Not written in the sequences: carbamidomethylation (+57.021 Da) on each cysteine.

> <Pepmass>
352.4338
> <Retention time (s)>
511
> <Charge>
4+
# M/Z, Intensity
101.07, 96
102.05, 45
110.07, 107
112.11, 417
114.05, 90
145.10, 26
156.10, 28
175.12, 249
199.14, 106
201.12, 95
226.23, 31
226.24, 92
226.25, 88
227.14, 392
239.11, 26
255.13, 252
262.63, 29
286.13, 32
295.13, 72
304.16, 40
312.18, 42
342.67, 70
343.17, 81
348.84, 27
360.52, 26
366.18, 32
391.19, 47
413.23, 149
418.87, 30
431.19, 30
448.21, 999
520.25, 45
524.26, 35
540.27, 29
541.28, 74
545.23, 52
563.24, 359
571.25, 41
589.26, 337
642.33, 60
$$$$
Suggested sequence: VEVHTAQTQTHR (prob. 99%)
Mods: none
Molecular formula: C58H95N21O20
Calculated monoisotopic mass: 1405.7062 Da
Precursor error: -0.1 ppm
Matched intensity: 21%
Backbone bonds with an ion: 6 of 11
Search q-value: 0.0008
Order not fixed by the main ion series: V1-V3, H4-Q7
Assigned peaks:
175.12,y1
312.18,y2
413.23,y3
541.28,y4
642.33,y5
540.27,y9++
360.52,y9+++
524.26,y4-NH3
262.63,y4-NH3++
201.12,a2
101.07,immonium Q
102.05,immonium E
110.07,immonium H

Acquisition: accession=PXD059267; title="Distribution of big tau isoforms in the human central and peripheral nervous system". Taxon: Homo sapiens. Proteins were proteolysed with trypsin. The spectra come from Orbitrap Exploris 480, and fragmentation was by HCD.